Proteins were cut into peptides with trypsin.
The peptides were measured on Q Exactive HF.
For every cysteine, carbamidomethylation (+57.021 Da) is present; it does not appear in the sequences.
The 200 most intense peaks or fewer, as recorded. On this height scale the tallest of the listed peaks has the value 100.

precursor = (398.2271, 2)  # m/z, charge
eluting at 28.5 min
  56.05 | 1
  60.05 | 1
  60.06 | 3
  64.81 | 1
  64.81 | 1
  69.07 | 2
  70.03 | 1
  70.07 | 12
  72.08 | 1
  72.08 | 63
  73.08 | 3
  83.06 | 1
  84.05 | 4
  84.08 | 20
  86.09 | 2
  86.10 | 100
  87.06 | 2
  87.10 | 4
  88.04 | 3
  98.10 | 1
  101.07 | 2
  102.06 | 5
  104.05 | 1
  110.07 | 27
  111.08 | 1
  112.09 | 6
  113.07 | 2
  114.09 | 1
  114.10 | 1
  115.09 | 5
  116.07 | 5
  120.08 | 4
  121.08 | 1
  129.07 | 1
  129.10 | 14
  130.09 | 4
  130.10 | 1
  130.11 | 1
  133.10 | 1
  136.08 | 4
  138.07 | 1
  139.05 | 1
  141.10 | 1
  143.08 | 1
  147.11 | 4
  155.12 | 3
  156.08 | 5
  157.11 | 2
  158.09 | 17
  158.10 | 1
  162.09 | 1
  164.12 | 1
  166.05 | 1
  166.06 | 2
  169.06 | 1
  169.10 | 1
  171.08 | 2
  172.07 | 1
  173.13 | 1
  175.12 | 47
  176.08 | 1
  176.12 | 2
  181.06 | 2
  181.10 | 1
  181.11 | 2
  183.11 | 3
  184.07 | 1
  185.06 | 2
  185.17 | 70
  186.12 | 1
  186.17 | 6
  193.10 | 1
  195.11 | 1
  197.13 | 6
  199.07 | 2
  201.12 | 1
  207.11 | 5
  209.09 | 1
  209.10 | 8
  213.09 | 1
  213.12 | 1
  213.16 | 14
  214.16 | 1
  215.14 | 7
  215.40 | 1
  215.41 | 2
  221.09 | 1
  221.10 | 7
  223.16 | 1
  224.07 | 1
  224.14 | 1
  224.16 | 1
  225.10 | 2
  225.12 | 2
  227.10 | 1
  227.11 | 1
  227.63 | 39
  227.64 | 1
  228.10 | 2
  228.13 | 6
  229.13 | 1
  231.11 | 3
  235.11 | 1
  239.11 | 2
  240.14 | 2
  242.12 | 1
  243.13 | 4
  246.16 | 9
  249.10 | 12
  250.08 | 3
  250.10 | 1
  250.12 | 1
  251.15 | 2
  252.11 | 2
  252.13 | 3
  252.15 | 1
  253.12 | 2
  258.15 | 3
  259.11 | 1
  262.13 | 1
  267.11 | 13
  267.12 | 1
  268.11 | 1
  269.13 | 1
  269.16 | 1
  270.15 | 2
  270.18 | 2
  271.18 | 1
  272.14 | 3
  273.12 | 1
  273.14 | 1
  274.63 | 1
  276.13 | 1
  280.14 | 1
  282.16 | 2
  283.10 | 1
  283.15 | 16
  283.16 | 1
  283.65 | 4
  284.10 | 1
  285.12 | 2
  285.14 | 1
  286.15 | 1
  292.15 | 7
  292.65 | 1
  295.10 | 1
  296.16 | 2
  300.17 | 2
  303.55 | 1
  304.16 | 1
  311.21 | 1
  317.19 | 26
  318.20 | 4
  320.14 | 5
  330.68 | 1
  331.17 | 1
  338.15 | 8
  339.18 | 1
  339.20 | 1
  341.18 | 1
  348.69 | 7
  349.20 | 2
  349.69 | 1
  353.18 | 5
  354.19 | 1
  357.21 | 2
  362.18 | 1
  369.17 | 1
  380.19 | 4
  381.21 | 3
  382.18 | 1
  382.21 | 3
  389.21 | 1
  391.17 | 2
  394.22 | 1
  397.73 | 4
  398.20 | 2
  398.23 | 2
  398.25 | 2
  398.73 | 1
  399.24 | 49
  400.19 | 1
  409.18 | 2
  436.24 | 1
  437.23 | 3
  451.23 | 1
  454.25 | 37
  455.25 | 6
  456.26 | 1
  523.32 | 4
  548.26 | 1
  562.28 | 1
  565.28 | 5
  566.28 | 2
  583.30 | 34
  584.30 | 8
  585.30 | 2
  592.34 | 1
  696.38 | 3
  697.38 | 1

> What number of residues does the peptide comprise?
Its length is 7 residues.

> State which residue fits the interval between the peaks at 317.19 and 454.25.
The spacing of 137.06 matches histidine (H), whose residue mass is 137.06.

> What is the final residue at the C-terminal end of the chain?
Arginine, R.

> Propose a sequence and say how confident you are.
VIEHAAR
Confidence: near certain, 99%
Runners-up: n/a

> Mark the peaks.
72.08 -> imm V, 73.08 -> imm V isotope, 84.05 -> imm E-18, 86.10 -> imm L/I, 87.10 -> imm L/I isotope, 102.06 -> imm E, 110.07 -> imm H, 111.08 -> imm H isotope, 112.09 -> imm R-17, 115.09 -> AA-28 internal, 143.08 -> AA internal, 157.11 -> y1-18, 158.09 -> y1-17, 175.12 -> y1, 176.12 -> y1 isotope, 181.11 -> HA-28 internal, 185.17 -> a2, 186.17 -> a2 isotope, 209.10 -> HA internal, 213.16 -> b2, 214.16 -> b2 isotope, 215.14 -> IE-28 internal, 225.12 -> IE-18 internal, 227.63 -> y4^2, 228.13 -> y4^2 isotope, 229.13 -> y2-17, 239.11 -> EH-28 internal, 240.14 -> b4^2, 243.13 -> IE internal, 246.16 -> y2, 249.10 -> EH-18 internal, 250.10 -> EH-18 internal isotope, 267.11 -> EH internal, 268.11 -> EH internal isotope, 280.14 -> HAA internal, 283.15 -> y5-18^2, 283.65 -> y5-18^2 isotope, 292.15 -> y5^2, 292.65 -> y5^2 isotope, 300.17 -> y3-17, 317.19 -> y3, 318.20 -> y3 isotope, 320.14 -> EHA-18 internal, 338.15 -> EHA internal, 348.69 -> y6^2, 349.20 -> y6^2 isotope, 349.69 -> y6^2 2nd isotope, 362.18 -> IEH-18 internal, 380.19 -> IEH internal, 398.23 -> precursor^2, 398.73 -> precursor^2 isotope, 409.18 -> EHAA internal, 436.24 -> y4-18, 437.23 -> y4-17, 451.23 -> IEHA internal, 454.25 -> y4, 455.25 -> y4 isotope, 456.26 -> y4 2nd isotope, 565.28 -> y5-18, 583.30 -> y5, 584.30 -> y5 isotope, 585.30 -> y5 2nd isotope, 696.38 -> y6, 697.38 -> y6 isotope